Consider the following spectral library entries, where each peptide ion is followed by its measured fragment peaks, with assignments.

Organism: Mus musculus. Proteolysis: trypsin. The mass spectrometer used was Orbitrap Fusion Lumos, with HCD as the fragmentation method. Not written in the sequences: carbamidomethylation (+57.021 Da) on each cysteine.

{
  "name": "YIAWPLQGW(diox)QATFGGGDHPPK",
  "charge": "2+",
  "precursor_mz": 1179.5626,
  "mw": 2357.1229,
  "mz": [159.091, 183.148, 211.143, 230.128, 235.118, 244.164, 249.158, 258.122, 277.153, 323.206, 339.201, 341.217, 348.190, 396.222, 404.155, 418.211, 445.243, 460.265, 478.275, 489.248, 506.274, 534.269, 596.280, 614.290, 631.320, 672.270, 686.384, 707.343, 742.348, 764.364, 799.356, 800.369, 813.384, 854.339, 871.366, 903.927, 911.432, 912.932, 997.463, 1005.971, 1012.479, 1083.515, 1146.453, 1193.563, 1194.550, 1211.573, 1249.555, 1257.490, 1329.579, 1347.591, 1411.634, 1429.643, 1456.655, 1466.636, 1468.647, 1484.647, 1486.663, 1596.714, 1597.700, 1614.721, 1670.726, 1727.802, 1806.847, 1824.856],
  "intensity": [24, 8, 9, 10, 4, 17, 43, 11, 61, 4, 26, 90, 74, 7, 5, 4, 4, 11, 34, 9, 18, 16, 4, 30, 6, 6, 5, 10, 10, 26, 6, 7, 5, 7, 9, 16, 20, 43, 7, 16, 27, 32, 12, 10, 31, 47, 17, 4, 4, 14, 4, 12, 9, 9, 11, 35, 55, 5, 13, 13, 4, 13, 16, 100],
  "assignment": ["imm. W", "internal PL-CO", "internal PL", "internal AW-CO", "internal HP", "y2", "a2", "internal AW", "b2", "y3-H2O", "internal PLQ", "y3", "b3", "internal PLQG", "internal QGW(diox)", "", "", "y4-H2O", "y4", "", "a4", "b4", "", "internal PLQGW(diox)", "b5", "", "", "y7", "internal PLQGW(diox)Q", "y8", "y15-NH3²⁺", "", "", "", "", "y17-H2O²⁺", "y9", "y17²⁺", "y18-NH3²⁺", "y18²⁺", "y10", "y11", "", "y12-H2O", "y12-NH3", "y12", "", "", "", "", "y13-H2O", "y13", "", "", "y14-H2O", "", "y14", "y15-H2O", "y15-NH3", "y15", "", "y16", "y17-H2O", "y17"]
}
Assignment confidence: 90%

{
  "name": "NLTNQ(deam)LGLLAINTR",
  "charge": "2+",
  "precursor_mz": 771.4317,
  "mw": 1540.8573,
  "mz": [155.117, 175.118, 183.112, 187.107, 200.138, 211.107, 215.101, 215.138, 216.097, 228.133, 244.091, 267.144, 276.165, 288.202, 311.170, 312.154, 328.112, 329.144, 329.180, 339.165, 345.139, 355.233, 357.175, 373.181, 390.208, 413.201, 425.211, 426.196, 440.212, 458.221, 468.207, 503.291, 527.243, 537.227, 538.213, 554.254, 555.239, 572.264, 574.328, 640.328, 668.322, 685.347, 687.410, 710.398, 725.339, 735.406, 800.494, 855.454, 857.515, 872.479, 966.472, 970.598, 980.582, 1069.510, 1081.629, 1099.639, 1112.538, 1113.535, 1196.657, 1213.681, 1296.718, 1297.706, 1314.728, 1438.786],
  "intensity": [3, 4, 4, 2, 29, 4, 2, 2, 6, 19, 5, 2, 3, 3, 6, 4, 2, 4, 7, 4, 10, 2, 3, 2, 11, 3, 2, 2, 2, 3, 2, 13, 3, 2, 2, 2, 7, 12, 32, 3, 2, 2, 36, 2, 2, 2, 16, 2, 100, 3, 3, 54, 2, 3, 4, 21, 2, 5, 3, 37, 2, 6, 38, 2],
  "assignment": ["", "y1", "", "", "a2", "b2-NH3", "", "internal LT", "internal TN", "b2", "internal NQ(deam)", "", "y2", "", "b3-H2O", "b3-NH3", "", "", "b3", "", "internal TNQ(deam)", "internal GLLA", "internal NQ(deam)L", "y3-NH3", "y3", "", "b4-H2O", "b4-NH3", "", "internal LTNQ(deam)", "", "y4", "", "", "", "b5-H2O", "b5-NH3", "b5", "y5", "", "b6-NH3", "b6", "y6", "", "b7-NH3", "", "y7", "b8", "y8", "", "", "y9", "", "", "y10-H2O", "y10", "", "", "y11-NH3", "y11", "y12-H2O", "y12-NH3", "y12", ""]
}
Assignment confidence: 99%

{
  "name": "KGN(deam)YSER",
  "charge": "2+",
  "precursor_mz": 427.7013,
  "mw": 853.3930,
  "mz": [94.910, 99.832, 103.811, 112.075, 129.101, 129.106, 129.565, 136.074, 140.120, 144.792, 155.737, 157.584, 158.092, 175.118, 184.291, 204.133, 211.175, 238.682, 284.123, 300.526, 301.149, 304.160, 316.933, 350.641, 374.165, 391.192, 419.189, 519.810, 537.227, 538.846, 554.254, 631.818, 669.279, 708.287, 709.274, 726.301, 810.945],
  "intensity": [3, 3, 4, 5, 28, 5, 6, 8, 5, 5, 7, 5, 7, 29, 6, 6, 7, 8, 8, 7, 9, 7, 7, 7, 13, 16, 14, 7, 10, 7, 86, 7, 28, 9, 8, 100, 8],
  "assignment": ["", "", "", "", "", "", "", "imm. Y", "", "", "", "", "y1-NH3", "y1", "", "", "", "", "b3-NH3", "", "b3", "y2", "", "", "y3-NH3", "y3", "prec-NH3²⁺", "", "y4-NH3", "", "y4", "", "y5", "y6-H2O", "y6-NH3", "y6", ""]
}
Assignment confidence: 99%